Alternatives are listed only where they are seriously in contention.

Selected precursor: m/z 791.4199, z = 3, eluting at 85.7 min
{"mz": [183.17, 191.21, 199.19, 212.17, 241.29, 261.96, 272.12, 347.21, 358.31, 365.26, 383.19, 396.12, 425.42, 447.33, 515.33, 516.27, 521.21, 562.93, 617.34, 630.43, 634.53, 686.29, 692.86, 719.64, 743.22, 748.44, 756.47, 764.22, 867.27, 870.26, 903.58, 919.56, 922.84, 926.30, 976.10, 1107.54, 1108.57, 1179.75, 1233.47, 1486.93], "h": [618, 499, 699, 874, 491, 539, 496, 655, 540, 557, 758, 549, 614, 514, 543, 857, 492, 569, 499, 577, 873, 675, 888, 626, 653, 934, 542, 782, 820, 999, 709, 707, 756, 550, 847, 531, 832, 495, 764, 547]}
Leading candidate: VPNIPLPGVPVGKDEDDNVELR
Estimated confidence: 0.90
Runners-up: none found
Modifications: none
Calculated monoisotopic mass: 2371.2383 Da
Precursor mass error: -0.2 ppm
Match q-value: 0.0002
Protein: Serine--tRNA ligase (serS, Q9RUV5)
Precursor neutral mass: 2371.238 Da
Assigned peaks: 516.27 -> y4 | 521.21 -> b5 | 630.43 -> y5 | 634.53 -> b6 | 692.86 -> b14^2 | 743.22 -> y13^2 | 870.26 -> y16^2 | 926.30 -> y17^2

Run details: Peptides were produced with trypsin as the protease. Fragment ions were generated by HCD. Fragment masses are of low resolution, good to about 0.5 m/z.